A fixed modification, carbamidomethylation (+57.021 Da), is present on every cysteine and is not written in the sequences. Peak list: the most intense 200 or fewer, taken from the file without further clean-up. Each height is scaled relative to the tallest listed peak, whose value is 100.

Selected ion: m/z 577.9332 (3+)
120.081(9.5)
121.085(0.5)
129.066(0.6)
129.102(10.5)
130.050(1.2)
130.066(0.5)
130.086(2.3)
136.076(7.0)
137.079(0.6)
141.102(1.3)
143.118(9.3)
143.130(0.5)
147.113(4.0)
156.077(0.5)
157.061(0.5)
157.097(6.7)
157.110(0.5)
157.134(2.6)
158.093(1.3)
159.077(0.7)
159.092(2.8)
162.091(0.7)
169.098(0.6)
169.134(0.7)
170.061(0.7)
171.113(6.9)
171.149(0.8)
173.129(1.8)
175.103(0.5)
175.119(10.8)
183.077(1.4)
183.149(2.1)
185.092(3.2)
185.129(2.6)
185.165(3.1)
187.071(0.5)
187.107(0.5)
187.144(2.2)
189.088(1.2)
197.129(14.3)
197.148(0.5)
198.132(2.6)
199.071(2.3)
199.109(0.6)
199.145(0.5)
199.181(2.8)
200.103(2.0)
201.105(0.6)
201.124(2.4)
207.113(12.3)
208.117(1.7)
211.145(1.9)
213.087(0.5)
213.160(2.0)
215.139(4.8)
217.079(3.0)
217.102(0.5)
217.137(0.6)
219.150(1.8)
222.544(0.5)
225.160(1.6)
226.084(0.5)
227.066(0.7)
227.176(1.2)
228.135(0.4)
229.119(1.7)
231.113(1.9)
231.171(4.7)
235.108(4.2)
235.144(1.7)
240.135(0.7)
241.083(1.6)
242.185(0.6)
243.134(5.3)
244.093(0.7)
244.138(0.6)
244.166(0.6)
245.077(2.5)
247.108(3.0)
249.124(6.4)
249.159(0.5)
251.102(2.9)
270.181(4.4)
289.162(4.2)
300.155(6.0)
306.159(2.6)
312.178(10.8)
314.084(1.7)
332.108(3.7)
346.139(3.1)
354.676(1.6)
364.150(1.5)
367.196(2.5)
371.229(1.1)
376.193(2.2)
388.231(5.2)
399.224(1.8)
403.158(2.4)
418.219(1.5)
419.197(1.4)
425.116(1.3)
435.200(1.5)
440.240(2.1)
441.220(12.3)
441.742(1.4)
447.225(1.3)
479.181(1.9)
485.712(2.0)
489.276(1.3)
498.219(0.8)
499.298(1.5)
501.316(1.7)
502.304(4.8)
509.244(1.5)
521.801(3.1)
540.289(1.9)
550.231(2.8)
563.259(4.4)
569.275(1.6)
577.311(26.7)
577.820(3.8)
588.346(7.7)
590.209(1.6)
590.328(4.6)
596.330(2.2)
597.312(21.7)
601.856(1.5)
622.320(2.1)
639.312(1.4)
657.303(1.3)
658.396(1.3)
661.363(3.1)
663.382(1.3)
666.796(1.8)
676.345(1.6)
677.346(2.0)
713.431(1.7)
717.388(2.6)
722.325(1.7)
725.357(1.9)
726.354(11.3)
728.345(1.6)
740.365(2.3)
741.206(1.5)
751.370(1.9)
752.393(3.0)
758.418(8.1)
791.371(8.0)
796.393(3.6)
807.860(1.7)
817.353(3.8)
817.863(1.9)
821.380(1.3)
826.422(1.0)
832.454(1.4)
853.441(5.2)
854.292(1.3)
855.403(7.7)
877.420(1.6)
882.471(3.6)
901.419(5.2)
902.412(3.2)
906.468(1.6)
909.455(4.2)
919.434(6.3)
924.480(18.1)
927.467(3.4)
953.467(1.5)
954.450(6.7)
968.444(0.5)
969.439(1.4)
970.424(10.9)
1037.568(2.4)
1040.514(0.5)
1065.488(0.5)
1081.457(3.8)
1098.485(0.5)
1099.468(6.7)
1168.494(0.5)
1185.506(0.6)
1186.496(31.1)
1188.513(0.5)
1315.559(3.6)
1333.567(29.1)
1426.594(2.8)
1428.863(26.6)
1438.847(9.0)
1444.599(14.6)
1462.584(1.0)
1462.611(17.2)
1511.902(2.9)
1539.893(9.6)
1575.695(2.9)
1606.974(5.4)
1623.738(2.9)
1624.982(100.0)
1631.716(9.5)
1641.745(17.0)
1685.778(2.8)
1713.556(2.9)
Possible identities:
* VGIEFSEDEEGVQ(deam)HR (0.98)
Formula: C73H110N20O29
Precursor error: +1.7 ppm
Explained intensity: 31%
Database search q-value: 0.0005
Measured neutral mass: 1730.778 Da
Order taken from the database: V1-G2
Fragment matches:
175.12 y1
312.18 y2
441.22 y3
540.29 y4
597.31 y5
726.35 y6
855.40 y7
970.42 y8
485.71 y8^2
1099.47 y9
550.23 y9^2
1186.50 y10
1333.57 y11
1462.61 y12
1575.70 y13
157.10 b2
270.18 b3
399.22 b4
157.11 y1-H2O
158.09 y1-NH3
354.68 y6-H2O^2
419.20 y7-H2O^2
1081.46 y9-H2O
1168.49 y10-H2O
1315.56 y11-H2O
1444.60 y12-H2O
807.86 y14-H2O^2
129.10 a2
242.19 a3
371.23 a4
300.16 internal GIE
332.11 internal SED
346.14 internal EFS-H2O
364.15 internal EFS
447.23 internal GIEF
479.18 internal FSED
120.08 imm. F
121.09 imm. F isotope

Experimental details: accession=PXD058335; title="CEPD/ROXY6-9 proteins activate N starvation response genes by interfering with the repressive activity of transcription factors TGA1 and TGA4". This sample is of Arabidopsis thaliana origin. Recorded for this sample: strain: Col-0; material: root; treatment: biotin 150 µM, 1 h; extract: streptavidin pull-down of biotinylated proteins. Digestion was done with trypsin. The peptides were measured on Q Exactive HF. Fragment m/z values are singly charged equivalents where a charge could be assigned, and as recorded otherwise.